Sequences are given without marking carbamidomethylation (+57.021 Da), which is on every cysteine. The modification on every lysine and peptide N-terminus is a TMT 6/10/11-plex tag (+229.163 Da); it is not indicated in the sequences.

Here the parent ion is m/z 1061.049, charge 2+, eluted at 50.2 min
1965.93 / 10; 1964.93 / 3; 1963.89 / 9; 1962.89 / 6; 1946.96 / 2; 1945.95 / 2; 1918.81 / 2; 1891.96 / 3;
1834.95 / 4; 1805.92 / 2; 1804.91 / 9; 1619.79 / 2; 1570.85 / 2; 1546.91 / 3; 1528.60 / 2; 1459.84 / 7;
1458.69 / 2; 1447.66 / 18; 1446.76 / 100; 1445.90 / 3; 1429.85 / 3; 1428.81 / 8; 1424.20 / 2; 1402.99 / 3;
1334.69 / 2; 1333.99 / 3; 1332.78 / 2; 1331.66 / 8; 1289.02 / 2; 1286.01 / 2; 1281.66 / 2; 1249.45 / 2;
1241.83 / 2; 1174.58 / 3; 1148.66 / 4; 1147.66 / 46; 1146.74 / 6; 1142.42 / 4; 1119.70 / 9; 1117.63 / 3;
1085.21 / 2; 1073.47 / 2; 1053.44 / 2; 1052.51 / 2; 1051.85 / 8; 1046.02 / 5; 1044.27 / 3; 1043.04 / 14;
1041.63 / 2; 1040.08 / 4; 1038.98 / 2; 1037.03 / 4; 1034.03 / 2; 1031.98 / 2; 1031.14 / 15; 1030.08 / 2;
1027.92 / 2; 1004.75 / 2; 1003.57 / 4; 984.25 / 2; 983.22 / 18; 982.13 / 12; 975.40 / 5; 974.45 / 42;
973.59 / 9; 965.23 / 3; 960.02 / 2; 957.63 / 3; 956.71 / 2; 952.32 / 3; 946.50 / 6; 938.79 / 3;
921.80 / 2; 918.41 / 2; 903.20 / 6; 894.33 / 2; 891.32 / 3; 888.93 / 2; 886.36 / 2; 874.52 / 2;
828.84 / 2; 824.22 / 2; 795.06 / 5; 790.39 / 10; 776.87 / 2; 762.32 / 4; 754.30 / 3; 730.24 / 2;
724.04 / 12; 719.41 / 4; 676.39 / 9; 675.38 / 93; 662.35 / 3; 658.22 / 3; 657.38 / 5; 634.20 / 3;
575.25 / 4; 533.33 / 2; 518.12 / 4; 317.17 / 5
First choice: GSSGGSGAKPSDAASEAAR (prob. 99%)
PTMs: only the fixed ones; Formula: C80[13C]8H147N25[15N]2O33; Calculated monoisotopic mass: 2120.0864 Da; Bonds covered: 9 of 18; Protein: Eukaryotic translation initiation factor 4 gamma 1 (EIF4G1, Q04637); Location: 1096-1114; Measured neutral mass: 2120.083 Da; Order taken from the database: S2-G5, A8-K9, P10-D12, S15-E16
Fragment assignments: 317.17 [y3]; 533.33 [y5]; 575.25 [b5]; 662.35 [b6]; 675.38 [y7]; 676.39 [y7 iso1]; 719.41 [b7]; 724.04 [b12++]; 762.32 [a8]; 790.39 [y8 or b8]; 974.45 [y10]; 975.40 [y10 iso1]; 1119.70 [a9]; 1147.66 [b9]; 1148.66 [b9 iso1]; 1331.66 [y11 or b11]; 1428.81 [b12-H2O]; 1446.76 [b12]; 1447.66 [b12 iso1]; 1459.84 [y13]; 1546.91 [y14]; 1570.85 [b14-H2O]; 1804.91 [b16]; 1805.92 [b16 iso1]; 1834.95 [y18]; 1946.96 [b18]

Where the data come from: The sample originates from Homo sapiens. The digest was prepared with trypsin. The spectra come from Orbitrap Fusion, and fragmentation was by CID. Low-resolution MS/MS; allow 0.5 m/z on fragment masses.